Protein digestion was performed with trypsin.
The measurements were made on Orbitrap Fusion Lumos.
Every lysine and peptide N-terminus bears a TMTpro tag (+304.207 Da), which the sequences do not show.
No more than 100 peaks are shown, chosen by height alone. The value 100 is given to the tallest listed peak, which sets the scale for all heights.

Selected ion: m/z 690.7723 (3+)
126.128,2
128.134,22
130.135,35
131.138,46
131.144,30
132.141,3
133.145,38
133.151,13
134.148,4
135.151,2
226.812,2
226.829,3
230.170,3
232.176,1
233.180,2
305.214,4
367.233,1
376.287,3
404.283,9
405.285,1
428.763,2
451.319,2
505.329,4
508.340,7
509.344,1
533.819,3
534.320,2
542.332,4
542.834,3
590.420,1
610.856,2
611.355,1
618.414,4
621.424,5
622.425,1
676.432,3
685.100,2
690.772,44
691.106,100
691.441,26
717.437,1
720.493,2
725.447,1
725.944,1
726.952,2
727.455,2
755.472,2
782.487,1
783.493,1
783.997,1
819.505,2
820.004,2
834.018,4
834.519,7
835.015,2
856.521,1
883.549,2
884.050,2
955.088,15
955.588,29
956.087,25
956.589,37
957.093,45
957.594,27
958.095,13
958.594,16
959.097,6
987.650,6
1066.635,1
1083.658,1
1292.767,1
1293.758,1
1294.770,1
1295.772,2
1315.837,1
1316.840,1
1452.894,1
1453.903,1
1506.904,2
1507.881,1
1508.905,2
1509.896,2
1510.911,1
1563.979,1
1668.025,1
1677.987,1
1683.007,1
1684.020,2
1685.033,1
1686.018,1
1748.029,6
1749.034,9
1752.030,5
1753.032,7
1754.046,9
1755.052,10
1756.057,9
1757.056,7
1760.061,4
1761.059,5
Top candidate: VTIHTARPGIVIGK
Est. probability: 0.99
Mods: only the fixed ones
Chemical formula: C82[13C]14H166N22[15N]4O23
Calculated mass: 2069.2970 Da
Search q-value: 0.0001
Neutral mass: 2069.295 Da
Order taken from the database: A6-R7, P8-I10
Matched peaks:
reporter 126.128
reporter 128.134
reporter 130.135
reporter 131.138
reporter 131.144
reporter 132.141
reporter 133.145
reporter 133.151
reporter 134.148
reporter 135.151
tag ion 305.214
internal PGIV 367.233
a1 376.287
b1 404.283
b1 iso1 405.285
b5^2 428.763
y1 451.319
b2 505.329
y2 508.340
y2 iso1 509.344
b7-NH3^2 533.819
b7-NH3^2 iso1 534.320
b7^2 542.332
b7^2 iso1 542.834
a3 590.420
b9-NH3^2 610.856
b9-NH3^2 iso1 611.355
b3 618.414
y3 621.424
y3 iso1 622.425
prec-NH3^3 685.100
prec^3 690.772
prec^3 iso1 691.106
prec^3 iso2 691.441
y4 720.493
b11^2 725.447
b11^2 iso1 725.944
y11^2 726.952
y11^2 iso1 727.455
b4 755.472
y13^2 834.018
y13^2 iso1 834.519
y13^2 iso2 835.015
b5 856.521
y7 987.650
b7-NH3 1066.635
b7 1083.658
y10 1315.837
y10 iso1 1316.840
y11 1452.894
y11 iso1 1453.903